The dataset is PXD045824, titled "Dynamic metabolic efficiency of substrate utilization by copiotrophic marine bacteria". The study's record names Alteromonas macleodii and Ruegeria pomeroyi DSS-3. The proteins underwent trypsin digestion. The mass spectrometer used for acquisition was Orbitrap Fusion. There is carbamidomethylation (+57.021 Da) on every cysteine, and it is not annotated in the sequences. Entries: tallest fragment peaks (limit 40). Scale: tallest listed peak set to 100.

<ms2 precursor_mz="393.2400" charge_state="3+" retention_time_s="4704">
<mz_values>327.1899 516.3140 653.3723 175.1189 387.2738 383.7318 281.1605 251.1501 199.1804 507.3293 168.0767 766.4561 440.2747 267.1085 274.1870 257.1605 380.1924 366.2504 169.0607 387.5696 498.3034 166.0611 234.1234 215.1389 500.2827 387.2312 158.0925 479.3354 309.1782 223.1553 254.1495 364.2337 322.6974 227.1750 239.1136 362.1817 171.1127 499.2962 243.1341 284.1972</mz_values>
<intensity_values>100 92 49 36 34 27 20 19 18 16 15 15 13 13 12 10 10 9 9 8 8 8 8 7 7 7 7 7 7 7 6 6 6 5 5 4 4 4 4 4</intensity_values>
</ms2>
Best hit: QGLLLHEIVR
Confidence: 99%
Also possible: none
Molecular formula: C53H92N16O14 | Intensity explained: 89% | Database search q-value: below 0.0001 | From protein: Phospholipid/glycerol acyltransferase domain-containing protein (SPO0716, Q5LVI5) | Taxon: Ruegeria pomeroyi | Residues whose order the peaks leave open: Q1-L3
What each peak is: 327.1899 [y5(2+)] | 516.3140 [y4] | 653.3723 [y5] | 175.1189 [y1] | 387.2738 [y3] | 383.7318 [y6(2+)] | 281.1605 [b3-H2O] | 251.1501 [internal-LH] | 199.1804 [internal-LL-CO] | 507.3293 [b5-H2O] | 168.0767 [b2-H2O] | 766.4561 [y6] | 440.2747 [y7(2+)] | 267.1085 [internal-HE] | 274.1870 [y2] | 257.1605 [y2-NH3] | 380.1924 [internal-LHE] | 169.0607 [b2-NH3] | 498.3034 [y4-H2O] | 215.1389 [internal-EI-CO] | 158.0925 [a2] | 223.1553 [internal-LH-CO] | 364.2337 [internal-LLH] | 322.6974 [b6-H2O(2+)] | 227.1750 [internal-LL] | 239.1136 [internal-HE-CO] | 362.1817 [internal-LHE-H2O] | 171.1127 [internal-GL] | 243.1341 [internal-EI] | 284.1972 [internal-GLL]